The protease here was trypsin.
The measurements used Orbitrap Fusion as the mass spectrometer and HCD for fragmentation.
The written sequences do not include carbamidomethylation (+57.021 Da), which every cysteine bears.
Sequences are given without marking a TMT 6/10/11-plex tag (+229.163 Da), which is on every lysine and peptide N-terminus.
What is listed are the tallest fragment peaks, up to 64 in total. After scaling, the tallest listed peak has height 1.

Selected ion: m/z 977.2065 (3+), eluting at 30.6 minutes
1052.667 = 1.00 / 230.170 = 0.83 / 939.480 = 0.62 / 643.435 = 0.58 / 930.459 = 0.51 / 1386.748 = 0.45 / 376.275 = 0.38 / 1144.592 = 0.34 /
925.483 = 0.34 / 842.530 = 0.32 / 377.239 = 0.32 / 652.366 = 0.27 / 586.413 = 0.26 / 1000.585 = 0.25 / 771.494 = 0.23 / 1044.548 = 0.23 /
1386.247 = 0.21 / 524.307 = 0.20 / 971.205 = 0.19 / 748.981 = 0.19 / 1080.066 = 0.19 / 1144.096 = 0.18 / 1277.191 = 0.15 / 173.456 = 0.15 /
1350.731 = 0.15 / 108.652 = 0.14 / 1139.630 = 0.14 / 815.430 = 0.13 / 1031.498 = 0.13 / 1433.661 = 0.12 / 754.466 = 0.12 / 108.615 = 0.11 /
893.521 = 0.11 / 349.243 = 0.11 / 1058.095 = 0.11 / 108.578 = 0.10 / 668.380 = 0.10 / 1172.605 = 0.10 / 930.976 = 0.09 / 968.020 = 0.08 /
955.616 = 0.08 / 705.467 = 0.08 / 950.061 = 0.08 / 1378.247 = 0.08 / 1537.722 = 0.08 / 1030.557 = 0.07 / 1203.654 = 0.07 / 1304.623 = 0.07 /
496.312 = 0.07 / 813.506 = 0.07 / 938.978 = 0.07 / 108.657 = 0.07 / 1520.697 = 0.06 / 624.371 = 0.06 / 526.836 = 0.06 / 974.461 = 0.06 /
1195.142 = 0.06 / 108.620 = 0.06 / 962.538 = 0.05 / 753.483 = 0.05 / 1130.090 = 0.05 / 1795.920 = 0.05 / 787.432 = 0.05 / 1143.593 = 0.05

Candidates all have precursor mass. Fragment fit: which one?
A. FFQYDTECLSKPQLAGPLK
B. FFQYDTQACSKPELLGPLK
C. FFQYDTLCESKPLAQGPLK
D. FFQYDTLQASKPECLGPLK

C, namely FFQYDTLCESKPLAQGPLK.

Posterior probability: 99%
Fragment annotation:
- cleaved tag, 230.170
- a(1), 349.243
- y(1), 376.275
- b(1), 377.239
- a(2), 496.312
- b(2), 524.307
- y(8)²⁺, 526.836
- y(3), 586.413
- a(3), 624.371
- y(4), 643.435
- b(3), 652.366
- y(9)²⁺, 705.467
- y(10)²⁺, 748.981
- y(5)-NH3, 754.466
- y(5), 771.494
- a(4), 787.432
- y(11)²⁺, 813.506
- b(4), 815.430
- y(6), 842.530
- y(12)²⁺, 893.521
- b(5), 930.459
- b(11)²⁺, 939.480
- y(13)²⁺, 950.061
- y(7), 955.616
- p-H2O³⁺, 971.205
- y(14)²⁺, 1000.585
- b(6), 1031.498
- b(13)²⁺, 1044.548
- y(8), 1052.667
- y(15)²⁺, 1058.095
- b(14)²⁺, 1080.066
- y(16)²⁺, 1139.630
- b(15)²⁺, 1144.096
- b(7), 1144.592
- b(16)²⁺, 1172.605
- y(17)-NH3²⁺, 1195.142
- y(17)²⁺, 1203.654
- y(18)²⁺, 1277.191
- b(8), 1304.623
- b(9), 1433.661
- b(10), 1520.697